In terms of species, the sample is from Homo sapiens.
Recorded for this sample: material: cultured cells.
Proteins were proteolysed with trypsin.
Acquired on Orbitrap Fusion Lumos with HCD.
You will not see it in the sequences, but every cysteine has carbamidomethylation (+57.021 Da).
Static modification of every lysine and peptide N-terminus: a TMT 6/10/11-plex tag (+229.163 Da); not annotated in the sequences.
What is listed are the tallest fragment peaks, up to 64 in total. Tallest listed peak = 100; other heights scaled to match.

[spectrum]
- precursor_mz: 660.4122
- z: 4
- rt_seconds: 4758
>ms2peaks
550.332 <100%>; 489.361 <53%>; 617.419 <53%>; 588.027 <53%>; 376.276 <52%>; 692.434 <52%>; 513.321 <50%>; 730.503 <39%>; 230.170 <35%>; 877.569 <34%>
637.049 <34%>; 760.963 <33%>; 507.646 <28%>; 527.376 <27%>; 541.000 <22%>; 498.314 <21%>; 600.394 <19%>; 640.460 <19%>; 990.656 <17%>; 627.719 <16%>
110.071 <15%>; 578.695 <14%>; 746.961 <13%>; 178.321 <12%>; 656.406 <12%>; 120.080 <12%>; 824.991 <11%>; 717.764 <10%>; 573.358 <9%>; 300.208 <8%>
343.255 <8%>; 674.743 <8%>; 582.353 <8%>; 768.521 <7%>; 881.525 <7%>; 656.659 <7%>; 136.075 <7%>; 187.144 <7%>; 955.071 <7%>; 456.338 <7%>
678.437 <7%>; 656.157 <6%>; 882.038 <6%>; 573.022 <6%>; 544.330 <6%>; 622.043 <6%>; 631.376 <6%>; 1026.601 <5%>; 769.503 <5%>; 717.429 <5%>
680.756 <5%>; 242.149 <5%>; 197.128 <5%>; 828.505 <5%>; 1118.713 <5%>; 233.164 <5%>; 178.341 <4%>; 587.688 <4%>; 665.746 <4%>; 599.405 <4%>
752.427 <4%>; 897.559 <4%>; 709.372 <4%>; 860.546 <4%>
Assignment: LLALQEEKHQLFLQLK
Conf.: high
Alternatives: none in contention
Modified residues: only the fixed ones
Molecular formula: C115[13C]12H211N26[15N]3O30
Theoretical neutral mass: 2637.6190 Da
Precursor error: +0.3 ppm
Bonds covered: 15 of 15
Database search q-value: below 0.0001
Protein match: G protein pathway suppressor 2 (GPS2, Q13227)
Taxon: Homo sapiens
Observed mass: 2637.620 Da
Order not fixed by the main ion series: none
What each peak is: 550.332 (b10+++); 489.361 (y2+); 617.419 (y3+); 588.027 (b11+++); 376.276 (y1+); 692.434 (b8++); 730.503 (y4+); 230.170 (tag ion); 877.569 (y5+); 637.049 (b12+++); 760.963 (b9++); 507.646 (b9+++); 527.376 (b3+); 600.394 (y3-NH3+); 640.460 (b4+); 990.656 (y6+); 110.071 (immonium H); 656.406 (parent-NH3++++ iso1); 120.080 (immonium F); 824.991 (b10++); 717.764 (b14+++ iso1); 343.255 (b1+); 674.743 (b13+++); 768.521 (b5+); 656.659 (parent-NH3++++ iso2); 955.071 (b12++); 456.338 (b2+); 656.157 (parent-NH3++++); 1026.601 (b7+); 717.429 (b14+++); 242.149 (internal-LQ); 1118.713 (y7+); 599.405 (y3-H2O+); 752.427 (internal-EKHQ); 897.559 (b6+); 860.546 (y5-NH3+)